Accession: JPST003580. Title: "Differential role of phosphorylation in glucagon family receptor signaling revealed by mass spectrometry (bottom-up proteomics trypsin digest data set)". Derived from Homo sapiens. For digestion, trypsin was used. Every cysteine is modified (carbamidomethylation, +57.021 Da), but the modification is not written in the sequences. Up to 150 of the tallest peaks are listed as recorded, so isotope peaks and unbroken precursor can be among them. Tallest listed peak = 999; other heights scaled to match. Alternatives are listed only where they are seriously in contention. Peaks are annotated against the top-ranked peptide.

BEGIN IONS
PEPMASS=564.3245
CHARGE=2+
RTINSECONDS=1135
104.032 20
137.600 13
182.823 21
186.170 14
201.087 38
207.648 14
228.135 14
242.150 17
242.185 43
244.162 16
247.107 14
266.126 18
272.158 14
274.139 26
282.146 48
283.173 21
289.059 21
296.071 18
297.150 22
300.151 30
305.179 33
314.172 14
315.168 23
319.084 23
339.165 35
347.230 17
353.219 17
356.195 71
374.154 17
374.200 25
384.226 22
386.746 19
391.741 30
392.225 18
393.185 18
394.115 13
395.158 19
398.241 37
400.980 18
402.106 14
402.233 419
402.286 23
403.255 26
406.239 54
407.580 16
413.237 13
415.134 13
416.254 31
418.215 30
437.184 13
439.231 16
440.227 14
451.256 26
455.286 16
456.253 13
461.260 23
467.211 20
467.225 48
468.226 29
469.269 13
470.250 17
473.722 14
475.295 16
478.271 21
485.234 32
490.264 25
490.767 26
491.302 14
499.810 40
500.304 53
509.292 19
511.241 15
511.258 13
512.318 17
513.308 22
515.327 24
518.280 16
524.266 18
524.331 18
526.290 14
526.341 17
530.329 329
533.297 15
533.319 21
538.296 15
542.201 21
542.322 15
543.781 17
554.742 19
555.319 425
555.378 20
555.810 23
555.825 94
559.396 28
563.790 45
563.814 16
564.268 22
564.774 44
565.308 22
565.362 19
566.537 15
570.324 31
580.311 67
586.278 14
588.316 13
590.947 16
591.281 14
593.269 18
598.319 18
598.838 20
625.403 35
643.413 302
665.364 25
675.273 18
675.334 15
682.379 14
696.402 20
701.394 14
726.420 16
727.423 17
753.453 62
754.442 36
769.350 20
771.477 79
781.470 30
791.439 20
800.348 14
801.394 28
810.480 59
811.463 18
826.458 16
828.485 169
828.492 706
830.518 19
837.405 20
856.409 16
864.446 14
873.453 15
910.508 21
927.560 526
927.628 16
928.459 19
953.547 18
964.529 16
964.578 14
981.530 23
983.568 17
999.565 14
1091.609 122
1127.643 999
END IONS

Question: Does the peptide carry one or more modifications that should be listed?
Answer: No modification to report.

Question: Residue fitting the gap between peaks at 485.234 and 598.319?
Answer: Subtraction gives 113.085, which matches the residue mass of leucine or isoleucine (L/I) (113.084).

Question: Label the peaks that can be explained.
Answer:
305.179: y3 +TGK
402.233: y4 +P
530.329: y5 +K
643.413: y6 +L
771.477: y7 +Q
828.492: y8 +G
927.560: y9 +V
201.087: b2 +EA
300.151: b3 +V
485.234: b5 +GQ
598.319: b6 +L
726.420: b7 +K
981.530: b10 +PTG
384.226: y4-H2O
512.318: y5-H2O
625.403: y6-H2O
753.453: y7-H2O
754.442: y7-NH3
810.480: y8-H2O
811.463: y8-NH3
406.239: y8-NH3++
282.146: b3-H2O
339.165: b4-H2O
467.225: b5-H2O
580.311: b6-H2O
272.158: a3
570.324: a6
555.319: precursor-H2O++
555.810: precursor-NH3++
1127.643: precursor
228.135: internal AVG
242.150: internal QL
242.185: internal LK
356.195: internal AVGQ
398.241: internal VGQL
468.226: b5-H2O 13C
555.825: precursor-H2O++ 13C

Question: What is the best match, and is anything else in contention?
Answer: EAVGQLKPTGK
Chance of being right: 99%

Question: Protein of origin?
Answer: Nestin (NES, P48681), residues 609 to 619.

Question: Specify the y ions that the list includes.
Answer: y3, y4, y5, y6, y7, y8 and y9.

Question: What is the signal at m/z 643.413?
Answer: m/z 643.413 is due to y6, that is, the last 6 residues (LKPTGK), charge 1+.

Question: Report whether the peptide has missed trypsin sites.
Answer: No site was missed.